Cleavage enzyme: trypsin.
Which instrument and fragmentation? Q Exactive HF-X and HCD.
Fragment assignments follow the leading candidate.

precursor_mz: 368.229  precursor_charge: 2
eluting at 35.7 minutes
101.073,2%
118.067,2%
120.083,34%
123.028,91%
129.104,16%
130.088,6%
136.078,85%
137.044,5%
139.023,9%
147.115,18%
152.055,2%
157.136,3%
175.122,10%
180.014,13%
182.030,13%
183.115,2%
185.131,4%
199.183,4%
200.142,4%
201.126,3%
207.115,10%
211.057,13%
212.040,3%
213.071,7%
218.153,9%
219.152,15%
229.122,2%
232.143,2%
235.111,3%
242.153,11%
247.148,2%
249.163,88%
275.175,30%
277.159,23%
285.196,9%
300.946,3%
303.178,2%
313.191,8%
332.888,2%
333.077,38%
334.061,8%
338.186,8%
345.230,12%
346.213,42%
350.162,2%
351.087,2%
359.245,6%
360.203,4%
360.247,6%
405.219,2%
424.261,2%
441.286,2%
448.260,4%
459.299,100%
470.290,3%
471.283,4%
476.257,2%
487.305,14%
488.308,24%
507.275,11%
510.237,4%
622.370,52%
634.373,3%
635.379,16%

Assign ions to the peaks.
459.299 y5
249.163 a2
136.078 immonium Y
622.370 y6
346.213 y4
275.175 y3
277.159 b2
147.115 y1
129.104 y1-H2O
242.153 LAG internal
218.153 y2
313.191 LAGA internal
130.088 y1-NH3
185.131 LA internal
200.142 y2-H2O
201.126 y2-NH3
157.136 LA-CO internal
405.219 YLAG internal

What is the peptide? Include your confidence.
1. LYLAGAK	confident